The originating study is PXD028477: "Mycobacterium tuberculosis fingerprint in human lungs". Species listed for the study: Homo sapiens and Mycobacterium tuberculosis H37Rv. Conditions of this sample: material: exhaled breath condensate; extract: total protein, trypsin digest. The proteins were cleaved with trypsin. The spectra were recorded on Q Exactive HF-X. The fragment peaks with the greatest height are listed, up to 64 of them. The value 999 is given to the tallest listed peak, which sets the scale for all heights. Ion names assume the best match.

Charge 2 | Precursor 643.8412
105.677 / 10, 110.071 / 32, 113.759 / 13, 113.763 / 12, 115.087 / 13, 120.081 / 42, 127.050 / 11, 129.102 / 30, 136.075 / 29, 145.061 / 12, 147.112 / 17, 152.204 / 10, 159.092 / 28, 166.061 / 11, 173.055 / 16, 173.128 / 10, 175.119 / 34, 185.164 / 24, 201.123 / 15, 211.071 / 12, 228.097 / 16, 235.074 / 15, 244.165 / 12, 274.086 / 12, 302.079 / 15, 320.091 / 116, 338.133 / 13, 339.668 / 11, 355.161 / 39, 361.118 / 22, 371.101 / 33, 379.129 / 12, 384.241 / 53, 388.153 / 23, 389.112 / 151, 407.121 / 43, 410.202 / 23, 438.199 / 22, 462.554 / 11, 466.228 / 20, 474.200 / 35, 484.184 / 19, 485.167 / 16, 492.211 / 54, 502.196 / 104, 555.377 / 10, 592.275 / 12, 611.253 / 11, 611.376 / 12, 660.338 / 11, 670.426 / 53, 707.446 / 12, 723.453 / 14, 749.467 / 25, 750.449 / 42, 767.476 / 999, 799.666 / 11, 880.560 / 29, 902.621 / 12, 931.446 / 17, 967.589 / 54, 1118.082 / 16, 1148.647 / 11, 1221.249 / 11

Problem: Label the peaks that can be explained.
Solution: y1 at 175.12, y6 at 670.43, y7 at 767.48, y7²⁺ at 384.24, y8 at 880.56, y9 at 967.59, b2 at 173.06, b3 at 320.09, b4 at 407.12, y7-H2O at 749.47, y7-NH3 at 750.45, b3-H2O at 302.08, b4-H2O at 389.11, b5-H2O at 502.20, a2 at 145.06, a4 at 379.13, SI-CO internal at 173.13, SI internal at 201.12, M[+15.9949]S internal at 235.07

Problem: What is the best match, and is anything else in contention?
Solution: N[+0.9840]GM[+15.9949]SIPPALTLR
Confidence in the match: 0.98

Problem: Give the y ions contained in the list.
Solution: y1, y6, y7, y8 and y9.